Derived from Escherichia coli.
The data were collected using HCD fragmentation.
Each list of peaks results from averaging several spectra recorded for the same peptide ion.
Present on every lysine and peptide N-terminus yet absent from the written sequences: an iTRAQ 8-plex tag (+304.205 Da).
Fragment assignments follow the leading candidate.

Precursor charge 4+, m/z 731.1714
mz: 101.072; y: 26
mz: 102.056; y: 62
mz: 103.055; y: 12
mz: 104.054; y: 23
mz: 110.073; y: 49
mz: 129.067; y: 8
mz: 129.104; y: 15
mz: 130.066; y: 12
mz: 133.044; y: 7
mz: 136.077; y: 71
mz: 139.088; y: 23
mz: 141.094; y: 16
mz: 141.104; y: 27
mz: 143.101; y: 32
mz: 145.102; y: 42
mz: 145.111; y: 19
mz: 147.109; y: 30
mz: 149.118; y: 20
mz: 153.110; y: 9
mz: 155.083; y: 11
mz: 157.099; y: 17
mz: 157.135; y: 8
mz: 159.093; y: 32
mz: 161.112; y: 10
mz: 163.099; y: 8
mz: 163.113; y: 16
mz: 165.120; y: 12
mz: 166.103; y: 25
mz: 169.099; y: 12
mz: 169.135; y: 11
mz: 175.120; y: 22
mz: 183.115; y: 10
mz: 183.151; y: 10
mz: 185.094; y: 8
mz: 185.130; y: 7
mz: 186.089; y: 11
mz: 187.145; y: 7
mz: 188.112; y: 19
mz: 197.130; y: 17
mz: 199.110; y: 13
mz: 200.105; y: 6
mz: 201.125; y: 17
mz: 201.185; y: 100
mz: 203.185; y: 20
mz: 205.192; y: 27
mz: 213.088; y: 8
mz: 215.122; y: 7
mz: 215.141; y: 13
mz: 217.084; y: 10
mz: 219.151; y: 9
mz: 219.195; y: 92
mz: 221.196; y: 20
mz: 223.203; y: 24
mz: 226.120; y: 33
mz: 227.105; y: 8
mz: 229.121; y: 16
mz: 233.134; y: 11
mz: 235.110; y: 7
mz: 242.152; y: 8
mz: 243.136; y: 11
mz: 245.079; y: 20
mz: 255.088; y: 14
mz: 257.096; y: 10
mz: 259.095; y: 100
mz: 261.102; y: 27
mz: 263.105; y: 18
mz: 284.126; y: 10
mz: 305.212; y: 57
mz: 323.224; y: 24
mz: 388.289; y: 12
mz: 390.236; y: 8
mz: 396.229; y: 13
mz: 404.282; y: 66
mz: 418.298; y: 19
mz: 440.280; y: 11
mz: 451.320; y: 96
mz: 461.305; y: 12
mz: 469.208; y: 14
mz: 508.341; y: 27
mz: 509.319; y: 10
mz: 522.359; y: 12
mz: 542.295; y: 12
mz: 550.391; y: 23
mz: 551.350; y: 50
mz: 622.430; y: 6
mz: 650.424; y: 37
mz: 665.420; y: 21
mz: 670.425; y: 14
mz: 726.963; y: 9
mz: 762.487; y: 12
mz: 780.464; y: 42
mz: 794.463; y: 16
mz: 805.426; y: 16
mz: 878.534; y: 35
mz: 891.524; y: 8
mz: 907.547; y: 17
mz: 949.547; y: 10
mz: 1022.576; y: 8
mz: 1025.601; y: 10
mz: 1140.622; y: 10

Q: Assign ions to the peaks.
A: 451.320 -> y1; 550.391 -> y2; 665.420 -> y3; 794.463 -> y4; 907.547 -> y5; 670.425 -> y6^2; 726.963 -> y7^2; 762.487 -> y8^2; 891.524 -> y10^2; 1022.576 -> y12^2; 404.282 -> b1; 551.350 -> b2; 650.424 -> b3; 878.534 -> b5; 1025.601 -> b6; 1140.622 -> b7; 622.430 -> a3; 102.056 -> imm(E); 305.212 -> cleaved tag

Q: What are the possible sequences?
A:
* VFVEVFDEEALKLEDVK [firm]

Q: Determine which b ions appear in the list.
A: b1, b2, b3, b5, b6 and b7.

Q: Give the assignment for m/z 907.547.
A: Peak m/z 907.547 -> y5: the last 5 residues (LEDVK), charge 1+.